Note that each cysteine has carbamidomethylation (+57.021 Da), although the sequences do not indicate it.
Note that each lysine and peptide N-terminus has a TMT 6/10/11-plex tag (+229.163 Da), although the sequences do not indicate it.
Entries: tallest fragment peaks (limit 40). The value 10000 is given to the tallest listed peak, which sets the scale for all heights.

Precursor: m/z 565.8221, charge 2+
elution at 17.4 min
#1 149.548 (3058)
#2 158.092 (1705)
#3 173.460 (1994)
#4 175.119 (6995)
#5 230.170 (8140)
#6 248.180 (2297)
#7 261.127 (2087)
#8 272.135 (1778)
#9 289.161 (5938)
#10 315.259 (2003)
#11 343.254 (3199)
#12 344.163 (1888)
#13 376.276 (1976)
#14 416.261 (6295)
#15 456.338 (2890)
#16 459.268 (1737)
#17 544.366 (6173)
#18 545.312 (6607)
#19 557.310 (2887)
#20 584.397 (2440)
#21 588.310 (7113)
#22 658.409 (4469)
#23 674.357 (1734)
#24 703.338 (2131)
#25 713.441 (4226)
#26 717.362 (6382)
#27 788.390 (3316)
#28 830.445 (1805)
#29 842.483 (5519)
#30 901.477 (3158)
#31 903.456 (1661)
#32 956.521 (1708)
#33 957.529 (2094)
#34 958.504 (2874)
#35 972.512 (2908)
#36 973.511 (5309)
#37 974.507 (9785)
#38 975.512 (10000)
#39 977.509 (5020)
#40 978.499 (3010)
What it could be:
  LLQEENR	fairly high
Mods: only the fixed ones
Monoisotopic mass: 1129.6294 Da
Bonds covered: 6 of 6
Neutral mass: 1129.630 Da
Order not shown by the fragments: none
Assignments: 158.092: y1-NH3 | 175.119: y1 | 230.170: whole tag | 272.135: y2-NH3 | 289.161: y2 | 315.259: a1 | 343.254: b1 | 456.338: b2 | 557.310: parent-NH3++ | 584.397: b3 | 713.441: b4 | 788.390: y6 | 842.483: b5 | 956.521: b6
Another precursor seems to contribute: SLEDGLNR [z=2] - 459.268: y4 | 674.357: b4 | 703.338: y6 | 958.504: b7

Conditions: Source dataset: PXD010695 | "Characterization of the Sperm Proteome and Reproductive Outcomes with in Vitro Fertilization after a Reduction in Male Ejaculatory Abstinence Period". The origin of the sample is Homo sapiens. The peptides result from digestion with trypsin. The spectra come from Orbitrap Fusion, and fragmentation was by HCD.